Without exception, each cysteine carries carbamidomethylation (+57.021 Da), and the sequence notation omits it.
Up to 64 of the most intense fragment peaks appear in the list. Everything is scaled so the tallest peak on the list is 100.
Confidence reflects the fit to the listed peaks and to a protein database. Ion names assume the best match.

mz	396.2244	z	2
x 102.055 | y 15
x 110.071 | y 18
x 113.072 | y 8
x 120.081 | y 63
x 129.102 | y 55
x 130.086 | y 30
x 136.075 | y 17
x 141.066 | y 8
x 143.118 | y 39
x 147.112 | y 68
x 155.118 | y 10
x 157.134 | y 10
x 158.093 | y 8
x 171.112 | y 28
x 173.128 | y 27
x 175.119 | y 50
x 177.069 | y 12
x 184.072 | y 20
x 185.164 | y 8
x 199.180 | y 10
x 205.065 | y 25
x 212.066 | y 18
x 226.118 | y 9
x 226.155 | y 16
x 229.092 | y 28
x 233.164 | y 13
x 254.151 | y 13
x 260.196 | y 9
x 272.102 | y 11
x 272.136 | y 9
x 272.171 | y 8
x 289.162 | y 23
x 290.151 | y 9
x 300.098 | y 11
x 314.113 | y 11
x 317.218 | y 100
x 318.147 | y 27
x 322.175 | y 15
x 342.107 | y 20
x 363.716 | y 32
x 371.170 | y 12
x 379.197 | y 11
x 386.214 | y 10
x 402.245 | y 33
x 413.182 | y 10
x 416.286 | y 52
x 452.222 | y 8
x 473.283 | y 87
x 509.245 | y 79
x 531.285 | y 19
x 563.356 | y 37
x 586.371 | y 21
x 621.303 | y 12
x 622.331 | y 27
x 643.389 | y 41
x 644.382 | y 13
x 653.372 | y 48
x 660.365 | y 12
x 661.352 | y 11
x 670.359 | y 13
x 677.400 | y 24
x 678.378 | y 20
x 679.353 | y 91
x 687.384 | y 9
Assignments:
y1+: 147.112
y2+: 260.196
y3+: 317.218
y4+: 416.286
y5+: 563.356
y6+: 677.400
b2+: 229.092
y1-H2O+: 129.102
y1-NH3+: 130.086
y6-NH3+: 660.365
b2-NH3+: 212.066
imm(F): 120.081
Proposed peptide: NNFVGIK (confident)
Mods: none; Theoretical neutral mass: 790.4337 Da; Cleavages seen: 6 of 6; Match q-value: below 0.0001

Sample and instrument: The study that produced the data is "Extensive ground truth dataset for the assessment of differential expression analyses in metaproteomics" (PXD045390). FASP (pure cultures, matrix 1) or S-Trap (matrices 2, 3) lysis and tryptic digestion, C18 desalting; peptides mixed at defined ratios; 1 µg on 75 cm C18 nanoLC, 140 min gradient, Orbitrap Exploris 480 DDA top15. Peptides were produced with trypsin as the protease. The spectra come from Orbitrap Exploris 480, and fragmentation was by HCD.